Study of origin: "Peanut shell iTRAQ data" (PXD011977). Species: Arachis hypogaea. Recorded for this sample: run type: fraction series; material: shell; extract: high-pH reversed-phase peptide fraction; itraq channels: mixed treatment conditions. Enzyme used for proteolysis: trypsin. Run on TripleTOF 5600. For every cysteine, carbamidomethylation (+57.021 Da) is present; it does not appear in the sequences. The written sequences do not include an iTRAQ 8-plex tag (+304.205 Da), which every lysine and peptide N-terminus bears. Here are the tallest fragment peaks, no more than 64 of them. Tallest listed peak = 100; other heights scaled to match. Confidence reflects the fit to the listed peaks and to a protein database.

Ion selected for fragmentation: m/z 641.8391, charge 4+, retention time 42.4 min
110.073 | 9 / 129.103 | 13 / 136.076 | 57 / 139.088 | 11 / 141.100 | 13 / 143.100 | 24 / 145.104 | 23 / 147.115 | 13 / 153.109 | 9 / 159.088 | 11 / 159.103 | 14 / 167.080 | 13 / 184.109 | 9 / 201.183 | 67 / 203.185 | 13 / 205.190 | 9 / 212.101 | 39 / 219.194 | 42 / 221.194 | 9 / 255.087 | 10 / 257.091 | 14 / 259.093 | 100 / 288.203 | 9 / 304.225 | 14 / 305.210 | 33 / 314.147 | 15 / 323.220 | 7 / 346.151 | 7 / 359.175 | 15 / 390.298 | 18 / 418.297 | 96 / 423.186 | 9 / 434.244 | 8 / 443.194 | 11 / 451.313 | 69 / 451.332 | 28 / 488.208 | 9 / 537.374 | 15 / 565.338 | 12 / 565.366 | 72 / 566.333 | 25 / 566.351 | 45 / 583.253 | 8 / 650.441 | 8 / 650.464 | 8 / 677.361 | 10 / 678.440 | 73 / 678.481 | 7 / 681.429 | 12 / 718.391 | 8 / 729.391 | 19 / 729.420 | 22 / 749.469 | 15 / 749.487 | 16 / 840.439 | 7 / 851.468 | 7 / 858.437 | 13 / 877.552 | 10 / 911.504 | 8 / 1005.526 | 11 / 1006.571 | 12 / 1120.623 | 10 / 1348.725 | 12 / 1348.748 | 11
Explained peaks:
y1 +K 451.313
y2 +D 566.351
y3 +Y 729.420
y4 +E 858.437
y5 +F 1005.526
b1 +I 418.297
b2 +F 565.366
b3 +L 678.440
b4 +A 749.487
b5 +Q 877.552
b6 +E 1006.571
b7 +N 1120.623
b9 +LD 1348.748
y4-H2O 840.439
a1 390.298
a2 537.374
a3 650.464
int PN-CO 184.109
int PN 212.101
imm Y 136.076
whole tag 305.210
Peptide matches:
1) IFLAQENLDPNFEYDK (99%)
Modifications: only the fixed ones
Molecular formula: C104[13C]14H178N26[15N]2O35
Calculated monoisotopic mass: 2563.3420 Da
Error: -5.7 ppm
Bond coverage: 13 of 15